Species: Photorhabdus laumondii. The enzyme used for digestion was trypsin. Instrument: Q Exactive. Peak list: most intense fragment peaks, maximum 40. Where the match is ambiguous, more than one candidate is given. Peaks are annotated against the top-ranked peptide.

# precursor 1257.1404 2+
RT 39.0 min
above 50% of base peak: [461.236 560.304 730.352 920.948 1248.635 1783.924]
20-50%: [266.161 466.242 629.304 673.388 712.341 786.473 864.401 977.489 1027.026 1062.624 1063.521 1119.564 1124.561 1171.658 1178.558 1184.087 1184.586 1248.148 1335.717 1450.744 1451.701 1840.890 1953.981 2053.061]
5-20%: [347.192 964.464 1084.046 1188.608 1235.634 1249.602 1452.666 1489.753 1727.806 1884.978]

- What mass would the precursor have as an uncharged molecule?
  A neutral mass of 2512.266 Da follows from (m/z − 1.00728) × 2.

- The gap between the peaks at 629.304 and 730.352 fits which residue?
  The distance between the peaks is 101.048, which fits the residue mass of threonine (T), 101.048.

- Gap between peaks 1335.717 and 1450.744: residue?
  Between the peaks lies a gap of 115.027, matching aspartate (D), for which the residue mass is 115.027.

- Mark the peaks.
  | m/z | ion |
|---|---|
| 730.352 | b6 |
| 1783.924 | y16 |
| 1248.635 | precursor-NH3 2+ |
| 461.236 | y4 |
| 560.304 | y5 |
| 920.948 | b16 2+ |
| 673.388 | y6 |
| 977.489 | b17 2+ |
| 1184.586 | b21 2+ isotope |
| 864.401 | b15 2+ |
| 629.304 | b5 |
| 712.341 | b6-H2O |
| 1840.890 | b16 |
| 1178.558 | b10 |
| 266.161 | b2 |
| 1953.981 | b17 |
| 1335.717 | y12 |
| 1450.744 | y13 |
| 1124.561 | y20 2+ |
| 786.473 | y7 |
| 1027.026 | b18 2+ |
| 1119.564 | b20 2+ |
| 1062.624 | y9 |
| 1184.087 | b21 2+ |
| 466.242 | b4 |
| 1884.978 | y17 |
| 347.192 | y3 |
| 1727.806 | b15 |
| 1084.046 | b19 2+ |
| 1188.608 | y21 2+ |
| 964.464 | b8 |

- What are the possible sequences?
  HKAEYTPHVDTGDYIIIVNAEK
Certainty: 99%

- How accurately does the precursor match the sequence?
  Calculated m/z: 1257.1372; error: +2.6 ppm.

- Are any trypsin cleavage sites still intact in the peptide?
  Yes; the enzyme missed 1, after K2.

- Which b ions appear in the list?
  b2, b4, b5, b6, b8, b10, b15, b16, b17, b18, b19, b20 and b21.

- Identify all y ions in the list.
  y3, y4, y5, y6, y7, y9, y12, y13, y16, y17, y20 and y21.